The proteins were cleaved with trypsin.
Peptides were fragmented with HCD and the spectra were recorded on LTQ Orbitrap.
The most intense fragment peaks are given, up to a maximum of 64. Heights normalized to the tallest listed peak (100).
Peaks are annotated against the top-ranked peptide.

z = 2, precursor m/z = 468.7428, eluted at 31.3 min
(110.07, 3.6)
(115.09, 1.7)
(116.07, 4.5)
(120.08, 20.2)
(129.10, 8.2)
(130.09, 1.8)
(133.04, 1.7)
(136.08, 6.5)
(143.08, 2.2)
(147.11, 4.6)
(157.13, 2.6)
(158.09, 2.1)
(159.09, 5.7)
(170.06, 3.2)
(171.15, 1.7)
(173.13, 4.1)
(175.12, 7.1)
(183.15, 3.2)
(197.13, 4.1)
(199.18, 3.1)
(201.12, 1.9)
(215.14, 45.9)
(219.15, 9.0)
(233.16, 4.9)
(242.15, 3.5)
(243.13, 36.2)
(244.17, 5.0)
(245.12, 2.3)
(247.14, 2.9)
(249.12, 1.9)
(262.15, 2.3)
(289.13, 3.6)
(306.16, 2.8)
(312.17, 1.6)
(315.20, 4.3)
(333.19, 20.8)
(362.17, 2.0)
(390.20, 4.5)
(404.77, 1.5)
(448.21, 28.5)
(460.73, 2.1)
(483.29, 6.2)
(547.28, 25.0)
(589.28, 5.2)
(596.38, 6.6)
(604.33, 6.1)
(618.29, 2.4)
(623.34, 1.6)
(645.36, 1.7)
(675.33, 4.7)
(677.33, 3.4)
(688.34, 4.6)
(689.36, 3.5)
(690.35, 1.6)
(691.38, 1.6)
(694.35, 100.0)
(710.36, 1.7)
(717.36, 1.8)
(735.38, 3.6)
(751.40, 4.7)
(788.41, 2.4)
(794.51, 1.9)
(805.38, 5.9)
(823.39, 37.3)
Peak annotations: 694.35 -> y6, 215.14 -> a2, 823.39 -> y7, 243.13 -> b2, 448.21 -> y4, 547.28 -> y5, 333.19 -> y3, 120.08 -> immonium F, 219.15 -> internal FV-CO, 175.12 -> y1, 805.38 -> y7-H2O, 675.33 -> b6, 390.20 -> b3, 677.33 -> y6-NH3, 247.14 -> internal FV, 245.12 -> y2-NH3, 262.15 -> y2, 158.09 -> y1-NH3, 362.17 -> internal FVD
First choice: IEFVDASR
Confidence in the match: almost certain, 99%
Modified residues: none
Formula: C41H65N11O14
Theoretical neutral mass: 935.4712 Da
Error: -0.2 ppm
Explained intensity: 70%
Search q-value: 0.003
Measured neutral mass: 935.471 Da
Cleavage: one end was not made by the enzyme
Order not fixed by the main ion series: none